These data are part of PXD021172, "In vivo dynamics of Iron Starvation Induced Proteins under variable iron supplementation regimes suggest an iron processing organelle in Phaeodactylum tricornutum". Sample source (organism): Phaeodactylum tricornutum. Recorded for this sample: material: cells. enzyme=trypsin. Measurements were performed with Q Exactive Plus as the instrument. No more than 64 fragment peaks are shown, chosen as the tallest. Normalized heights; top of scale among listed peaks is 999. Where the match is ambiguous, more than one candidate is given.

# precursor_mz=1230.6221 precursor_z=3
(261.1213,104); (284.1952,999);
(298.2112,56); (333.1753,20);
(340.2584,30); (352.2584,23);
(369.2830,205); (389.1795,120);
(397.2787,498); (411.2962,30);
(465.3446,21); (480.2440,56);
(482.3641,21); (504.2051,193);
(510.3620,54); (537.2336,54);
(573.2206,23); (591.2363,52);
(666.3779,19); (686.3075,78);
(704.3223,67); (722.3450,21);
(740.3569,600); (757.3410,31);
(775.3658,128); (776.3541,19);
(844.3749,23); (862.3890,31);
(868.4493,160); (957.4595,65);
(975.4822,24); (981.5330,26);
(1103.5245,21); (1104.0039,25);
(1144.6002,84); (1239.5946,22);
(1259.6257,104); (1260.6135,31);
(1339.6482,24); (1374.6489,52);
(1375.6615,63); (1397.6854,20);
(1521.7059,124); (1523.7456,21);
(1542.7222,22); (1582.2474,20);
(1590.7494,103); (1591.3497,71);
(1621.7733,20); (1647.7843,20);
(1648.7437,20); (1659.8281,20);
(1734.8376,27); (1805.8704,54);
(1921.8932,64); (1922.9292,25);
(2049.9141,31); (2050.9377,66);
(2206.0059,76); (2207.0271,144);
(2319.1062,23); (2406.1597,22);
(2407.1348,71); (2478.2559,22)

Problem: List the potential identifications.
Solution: AVLILPYQDSLASLGVEDANVFDDYLKPYFEGK
Conf.: very strong, 99%

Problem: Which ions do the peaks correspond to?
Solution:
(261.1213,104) [internal-PY]; (284.1952,999) [b3];
(298.2112,56) [unassigned]; (333.1753,20) [y3];
(340.2584,30) [internal-LIL]; (352.2584,23) [unassigned];
(369.2830,205) [a4]; (389.1795,120) [internal-PYQ];
(397.2787,498) [b4]; (411.2962,30) [unassigned];
(465.3446,21) [unassigned]; (480.2440,56) [y4];
(482.3641,21) [a5]; (504.2051,193) [internal-PYQD];
(510.3620,54) [b5]; (537.2336,54) [internal-PYFE];
(573.2206,23) [unassigned]; (591.2363,52) [internal-PYQDS];
(666.3779,19) [unassigned]; (686.3075,78) [unassigned];
(704.3223,67) [internal-PYQDSL]; (722.3450,21) [y6-H2O];
(740.3569,600) [y6]; (757.3410,31) [unassigned];
(775.3658,128) [unassigned]; (776.3541,19) [unassigned];
(844.3749,23) [unassigned]; (862.3890,31) [unassigned];
(868.4493,160) [y7]; (957.4595,65) [unassigned];
(975.4822,24) [unassigned]; (981.5330,26) [y8];
(1103.5245,21) [y19 2+]; (1104.0039,25) [unassigned];
(1144.6002,84) [y9]; (1239.5946,22) [unassigned];
(1259.6257,104) [y10]; (1260.6135,31) [unassigned];
(1339.6482,24) [unassigned]; (1374.6489,52) [y11];
(1375.6615,63) [y11 iso1]; (1397.6854,20) [unassigned];
(1521.7059,124) [y12]; (1523.7456,21) [unassigned];
(1542.7222,22) [unassigned]; (1582.2474,20) [y28-NH3 2+];
(1590.7494,103) [y28 2+]; (1591.3497,71) [unassigned];
(1621.7733,20) [unassigned]; (1647.7843,20) [unassigned];
(1648.7437,20) [unassigned]; (1659.8281,20) [unassigned];
(1734.8376,27) [y14]; (1805.8704,54) [y15];
(1921.8932,64) [unassigned]; (1922.9292,25) [unassigned];
(2049.9141,31) [y17]; (2050.9377,66) [unassigned];
(2206.0059,76) [y19]; (2207.0271,144) [y19 iso1];
(2319.1062,23) [y20]; (2406.1597,22) [y21];
(2407.1348,71) [unassigned]; (2478.2559,22) [unassigned]